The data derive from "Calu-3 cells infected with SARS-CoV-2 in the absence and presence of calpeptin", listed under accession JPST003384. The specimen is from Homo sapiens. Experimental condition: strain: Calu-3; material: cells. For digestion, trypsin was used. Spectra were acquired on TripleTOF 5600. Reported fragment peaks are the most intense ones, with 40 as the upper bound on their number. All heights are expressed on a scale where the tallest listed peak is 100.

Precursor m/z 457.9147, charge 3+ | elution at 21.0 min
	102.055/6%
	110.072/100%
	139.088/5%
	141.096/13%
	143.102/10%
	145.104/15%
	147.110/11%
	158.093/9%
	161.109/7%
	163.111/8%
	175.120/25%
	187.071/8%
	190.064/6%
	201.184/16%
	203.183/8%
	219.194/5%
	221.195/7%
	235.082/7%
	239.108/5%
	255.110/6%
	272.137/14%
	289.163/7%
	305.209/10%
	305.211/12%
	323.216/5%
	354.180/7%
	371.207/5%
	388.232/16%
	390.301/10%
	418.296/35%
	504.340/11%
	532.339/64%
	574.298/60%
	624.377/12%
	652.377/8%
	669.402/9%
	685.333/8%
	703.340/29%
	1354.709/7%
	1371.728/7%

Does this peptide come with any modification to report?
Yes. Present: an iTRAQ 8-plex tag on the N-terminus.

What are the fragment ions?
| m/z | ion |
|---|---|
| 102.055 | immonium E |
| 110.072 | immonium H |
| 158.093 | y1-NH3 |
| 175.120 | y1 |
| 187.071 | int. EG |
| 272.137 | y2-NH3 |
| 289.163 | y2 |
| 305.211 | cleaved tag |
| 371.207 | y3-NH3 |
| 388.232 | y3 |
| 390.301 | a1 |
| 418.296 | b1 |
| 532.339 | b2 |
| 574.298 | y5 |
| 652.377 | b3-NH3 |
| 669.402 | b3 |
| 685.333 | y6-H2O |
| 703.340 | y6 |
| 1371.728 | precursor |

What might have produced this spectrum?
[iTRAQ8plex]-INHEGEVNR
Chance of being right: 0.99
Competing matches: n/a

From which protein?
Histone-binding protein RBBP4 (RBBP4, Q09028), residues 121 to 129; the same sequence is also encoded elsewhere (other genes: 1).